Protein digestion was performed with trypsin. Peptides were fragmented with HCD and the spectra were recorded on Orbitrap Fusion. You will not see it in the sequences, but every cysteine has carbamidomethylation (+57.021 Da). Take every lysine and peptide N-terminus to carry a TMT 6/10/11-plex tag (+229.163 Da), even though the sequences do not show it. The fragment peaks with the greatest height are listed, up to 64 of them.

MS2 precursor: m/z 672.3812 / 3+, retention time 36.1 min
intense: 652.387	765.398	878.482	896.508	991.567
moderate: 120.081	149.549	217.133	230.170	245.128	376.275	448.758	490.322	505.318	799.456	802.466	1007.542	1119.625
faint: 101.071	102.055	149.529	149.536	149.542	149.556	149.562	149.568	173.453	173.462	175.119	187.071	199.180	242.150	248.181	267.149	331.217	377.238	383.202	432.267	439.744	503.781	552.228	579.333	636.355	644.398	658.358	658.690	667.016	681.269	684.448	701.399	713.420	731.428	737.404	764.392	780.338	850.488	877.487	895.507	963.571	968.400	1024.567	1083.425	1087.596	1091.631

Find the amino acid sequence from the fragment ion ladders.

The uncharged mass of the precursor at m/z 672.3812 (3+) is 2014.122 Da.

In the y series, reading runs from the C-terminus and begins at water plus a proton (19.018):
y1 376.275: +357.257 = K(+229.16)
y2 505.318: +129.043 = E
y3 652.387: +147.069 = F
y4 799.456: +147.069 = F
y5 896.508: +97.052 = P
y6 1024.567: +128.059 = Q
Remaining mass between the last y ion and MH+: 990.56 = an unassigned stretch

b ladder as read from the N-terminus, with a proton (1.007) as the base:
b1 331.217: +330.210 = T with the terminal +229.16
b2 432.267: +101.050 = T
b3 579.333: +147.066 = F
b4 636.355: +57.022 = G
b5 765.398: +129.043 = E
b6 878.482: +113.084 = L/I
b7 991.567: +113.085 = L/I
b8 1119.625: +128.058 = Q

The peptide that matches is TTFGELIQPFFEK, with a calculated mass of 2014.118 Da. Caveat: nothing in these steps tells L from I.

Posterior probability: 99%
Fragment annotation: 376.28 -> y1 | 505.32 -> y2 | 652.39 -> y3 | 799.46 -> y4 | 896.51 -> y5 | 448.76 -> y5++ | 1024.57 -> y6 | 331.22 -> b1 | 432.27 -> b2 | 579.33 -> b3 | 636.36 -> b4 | 765.40 -> b5 | 878.48 -> b6 | 991.57 -> b7 | 1119.63 -> b8 | 1007.54 -> y6-NH3 | 503.78 -> y6-H2O++ | 737.40 -> a5 | 850.49 -> a6 | 963.57 -> a7 | 1091.63 -> a8 | 187.07 -> int GE | 217.13 -> int PF-CO | 242.15 -> int IQ | 245.13 -> int PF | 101.07 -> immonium Q | 102.06 -> immonium E | 120.08 -> immonium F | 230.17 -> intact tag